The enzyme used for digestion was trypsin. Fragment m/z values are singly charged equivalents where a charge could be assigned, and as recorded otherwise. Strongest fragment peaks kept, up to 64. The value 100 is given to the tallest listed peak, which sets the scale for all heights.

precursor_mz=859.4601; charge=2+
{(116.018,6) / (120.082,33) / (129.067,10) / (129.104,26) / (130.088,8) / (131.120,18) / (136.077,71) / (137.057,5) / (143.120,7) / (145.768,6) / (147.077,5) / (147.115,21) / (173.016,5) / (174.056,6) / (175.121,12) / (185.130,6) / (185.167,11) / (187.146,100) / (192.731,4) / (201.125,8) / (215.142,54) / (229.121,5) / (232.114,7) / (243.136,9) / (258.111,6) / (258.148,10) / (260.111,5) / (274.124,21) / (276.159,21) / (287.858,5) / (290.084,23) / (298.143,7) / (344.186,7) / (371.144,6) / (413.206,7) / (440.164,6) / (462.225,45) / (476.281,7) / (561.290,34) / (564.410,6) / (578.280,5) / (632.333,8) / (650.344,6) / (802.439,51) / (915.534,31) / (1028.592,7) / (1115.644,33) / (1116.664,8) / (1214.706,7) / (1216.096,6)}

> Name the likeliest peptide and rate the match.
TIEC[Carbamidomethyl]VSLIGLAVGEEK
Chance of being right: 0.90
Close rivals: nothing close

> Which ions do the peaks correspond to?
y1-H2O 129.10; y1-NH3 130.09; y1 147.12; internal LA 185.13; a2 187.15; internal SL 201.13; b2 215.14; internal C[Carbamidomethyl]V-CO 232.11; internal IE 243.14; y2-H2O 258.15; internal C[Carbamidomethyl]V 260.11; y2 276.16; internal EC[Carbamidomethyl] 290.08; b3 344.19; y4 462.23; y5 561.29; y6 632.33; y8 802.44; y9 915.53; y11 1115.64; y12 1214.71

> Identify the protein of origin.
Importin-5 (LOC118262844, A0A2H1V8C6, Spodoptera frugiperda), residues 567 to 582.